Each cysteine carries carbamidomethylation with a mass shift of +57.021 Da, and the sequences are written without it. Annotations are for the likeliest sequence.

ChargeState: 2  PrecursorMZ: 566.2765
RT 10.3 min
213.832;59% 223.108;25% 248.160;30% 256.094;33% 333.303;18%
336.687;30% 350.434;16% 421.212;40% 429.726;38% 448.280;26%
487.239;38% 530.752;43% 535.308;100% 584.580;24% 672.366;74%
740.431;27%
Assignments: 248.16 is y2 +TK | 448.28 is y3 +K(+72.02) | 535.31 is y4 +S | 672.37 is y5 +H | 336.69 is y5++ | 429.73 is y6++ +W | 487.24 is y7++ +D | 530.75 is y8++ +S | 421.21 is y6-NH3++ | 256.09 is b3-H2O
Call: ASDWHSK(+72.02)TK (moderate, 75%); else ASDWHSKTK(+72.02) (very weak, 15%)
Localization is not certain.
Taxon: Homo sapiens

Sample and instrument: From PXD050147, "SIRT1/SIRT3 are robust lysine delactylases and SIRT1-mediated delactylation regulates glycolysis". organism=Homo sapiens. Sample conditions: strain: HepG2; material: cells; health: hepatoblastoma; genotype: wild type; extract: lysine lactylation peptide enrichment (pan anti-Kla). The digest was prepared with trypsin. Which instrument and fragmentation? Q Exactive HF and HCD.